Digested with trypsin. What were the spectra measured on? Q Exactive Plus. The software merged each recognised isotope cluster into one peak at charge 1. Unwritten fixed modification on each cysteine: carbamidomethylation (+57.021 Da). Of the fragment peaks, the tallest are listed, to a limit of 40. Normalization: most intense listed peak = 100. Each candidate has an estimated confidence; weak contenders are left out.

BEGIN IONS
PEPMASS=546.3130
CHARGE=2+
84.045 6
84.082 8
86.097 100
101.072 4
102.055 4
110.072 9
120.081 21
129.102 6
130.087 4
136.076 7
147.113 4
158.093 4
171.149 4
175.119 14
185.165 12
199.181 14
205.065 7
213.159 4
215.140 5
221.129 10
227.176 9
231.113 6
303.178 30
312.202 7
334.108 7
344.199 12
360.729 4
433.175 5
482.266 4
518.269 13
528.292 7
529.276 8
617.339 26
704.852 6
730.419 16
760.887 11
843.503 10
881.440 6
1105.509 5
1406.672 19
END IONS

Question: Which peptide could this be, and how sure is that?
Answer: FTLLVSQGAR (very high)

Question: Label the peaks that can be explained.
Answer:
m/z 84.045: imm Q-NH3
m/z 86.097: imm L/I
m/z 101.072: imm Q
m/z 120.081: imm F
m/z 158.093: y1-NH3
m/z 175.119: y1
m/z 185.165: internal LV-CO
m/z 199.181: internal LL-CO
m/z 213.159: internal LV
m/z 215.140: internal TL
m/z 221.129: a2
m/z 227.176: internal LL
m/z 231.113: b2-H2O
m/z 303.178: y3
m/z 344.199: b3-H2O
m/z 518.269: y5
m/z 617.339: y6
m/z 730.419: y7
m/z 843.503: y8

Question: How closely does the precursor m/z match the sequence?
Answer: The m/z calculates to 546.3140, so the error is -1.9 ppm.

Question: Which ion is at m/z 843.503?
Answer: m/z 843.503 is y8: the last 8 residues (LLVSQGAR), charge 1+.